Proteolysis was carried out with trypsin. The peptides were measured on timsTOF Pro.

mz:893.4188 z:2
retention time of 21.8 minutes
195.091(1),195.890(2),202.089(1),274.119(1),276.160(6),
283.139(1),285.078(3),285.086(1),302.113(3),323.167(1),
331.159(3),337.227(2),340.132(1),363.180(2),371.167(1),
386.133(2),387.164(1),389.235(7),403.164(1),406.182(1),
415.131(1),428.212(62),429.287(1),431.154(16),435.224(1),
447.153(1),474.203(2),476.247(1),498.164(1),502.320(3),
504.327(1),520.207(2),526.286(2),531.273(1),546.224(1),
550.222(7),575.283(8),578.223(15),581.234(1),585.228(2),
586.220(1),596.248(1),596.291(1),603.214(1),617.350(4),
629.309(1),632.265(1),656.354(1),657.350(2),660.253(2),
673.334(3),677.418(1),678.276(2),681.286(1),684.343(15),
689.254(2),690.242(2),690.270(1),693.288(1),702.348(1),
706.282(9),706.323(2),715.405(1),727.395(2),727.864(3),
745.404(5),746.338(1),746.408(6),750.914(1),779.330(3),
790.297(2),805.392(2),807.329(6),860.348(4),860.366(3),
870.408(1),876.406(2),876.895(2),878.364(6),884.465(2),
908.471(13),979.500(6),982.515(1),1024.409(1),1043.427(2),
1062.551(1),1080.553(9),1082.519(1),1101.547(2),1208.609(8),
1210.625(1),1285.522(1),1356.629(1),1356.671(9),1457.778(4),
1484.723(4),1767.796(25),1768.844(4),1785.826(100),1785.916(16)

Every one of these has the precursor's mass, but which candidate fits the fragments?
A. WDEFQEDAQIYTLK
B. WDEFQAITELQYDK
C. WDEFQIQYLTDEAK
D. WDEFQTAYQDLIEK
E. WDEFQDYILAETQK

D, which is WDEFQTAYQDLIEK.

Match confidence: 99%
Peak labels:
- a2, 274.119
- b2, 302.113
- y3, 389.235
- a3, 403.164
- b3, 431.154
- y4, 502.320
- b4, 578.223
- y10-NH3++, 596.291
- y5, 617.350
- b5-NH3, 689.254
- b5, 706.282
- y6-H2O, 727.395
- y6, 745.404
- a6, 779.330
- b6-NH3, 790.297
- b6, 807.329
- b7-H2O, 860.366
- b7, 878.364
- y7, 908.471
- y8, 979.500
- b8-NH3, 1024.409
- y9-H2O, 1062.551
- y9, 1080.553
- y10, 1208.609
- y12, 1484.723
- precursor, 1785.826